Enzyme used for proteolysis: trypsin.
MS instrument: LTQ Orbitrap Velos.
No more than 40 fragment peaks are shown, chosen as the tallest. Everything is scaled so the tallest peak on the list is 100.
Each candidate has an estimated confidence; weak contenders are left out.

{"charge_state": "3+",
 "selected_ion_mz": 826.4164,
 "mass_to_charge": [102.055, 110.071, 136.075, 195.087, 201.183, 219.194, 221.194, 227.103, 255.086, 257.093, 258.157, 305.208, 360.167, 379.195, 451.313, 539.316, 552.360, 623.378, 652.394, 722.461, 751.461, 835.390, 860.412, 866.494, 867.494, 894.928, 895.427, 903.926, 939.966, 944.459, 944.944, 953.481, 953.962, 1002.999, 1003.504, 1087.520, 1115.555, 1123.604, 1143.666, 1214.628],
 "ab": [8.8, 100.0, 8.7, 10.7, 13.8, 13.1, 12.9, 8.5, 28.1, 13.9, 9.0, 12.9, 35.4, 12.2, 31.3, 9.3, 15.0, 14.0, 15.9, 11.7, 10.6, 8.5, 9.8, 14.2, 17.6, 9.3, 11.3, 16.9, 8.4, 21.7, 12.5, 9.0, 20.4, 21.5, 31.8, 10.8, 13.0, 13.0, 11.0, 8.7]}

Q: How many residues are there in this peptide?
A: 19 amino acid residues.

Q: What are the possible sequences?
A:
#1 (+304.21)-SFLVDQEIC(+57.02)HGESVVLHGF 99%

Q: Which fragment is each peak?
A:
mz,ion
102.055,imm. E
110.071,imm. H
195.087,internal-HG
360.167,y3
539.316,b2
652.394,b3
751.461,b4
860.412,b12^2
866.494,b5
894.928,b13-H2O^2
895.427,b13-NH3^2
903.926,b13^2
944.459,b14-H2O^2
944.944,b14-NH3^2
953.481,b14^2
1002.999,b15^2
1003.504,b15^2 13C
1123.604,b7

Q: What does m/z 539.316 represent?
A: mz=539.316; ion=b2; description=the first 2 residues (SF), charge 1+